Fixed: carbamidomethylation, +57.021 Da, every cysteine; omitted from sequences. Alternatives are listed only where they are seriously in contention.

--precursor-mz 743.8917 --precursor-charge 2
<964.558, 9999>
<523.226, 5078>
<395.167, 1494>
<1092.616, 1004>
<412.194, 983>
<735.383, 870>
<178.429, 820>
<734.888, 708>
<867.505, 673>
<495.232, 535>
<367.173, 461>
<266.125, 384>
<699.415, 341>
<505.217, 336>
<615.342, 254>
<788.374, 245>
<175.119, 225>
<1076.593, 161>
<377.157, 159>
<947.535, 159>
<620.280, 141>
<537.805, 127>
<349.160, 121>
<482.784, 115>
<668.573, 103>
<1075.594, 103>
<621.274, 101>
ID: [Formyl]-QTHQPPAPNSLIR
How sure: 0.70
Alternatives: QT[Formyl]HQPPAPNSLIR (prob. 0.20)
Protein's organism: Homo sapiens
Matched peaks under the best match:
y1 175.119
y6 699.415
y8 867.505
y9 964.558
y9(2+) 482.784
y10 1092.616
y11(2+) 615.342
b3 395.167
b4 523.226
b5 620.280
b7 788.374
y9-NH3 947.535
y10-NH3 1075.594
y10-H2O(2+) 537.805
b3-H2O 377.157
b4-H2O 505.217
a3 367.173
a4 495.232
prec-H2O(2+) 734.888
prec-NH3(2+) 735.383
internal HQ 266.125

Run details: Source species: Homo sapiens. Sample details: material: synovial fluid, immunoprecipitated; clinical group: rheumatoid arthritis. Protease: trypsin. Instrument: Orbitrap Fusion Lumos (fragmentation by HCD).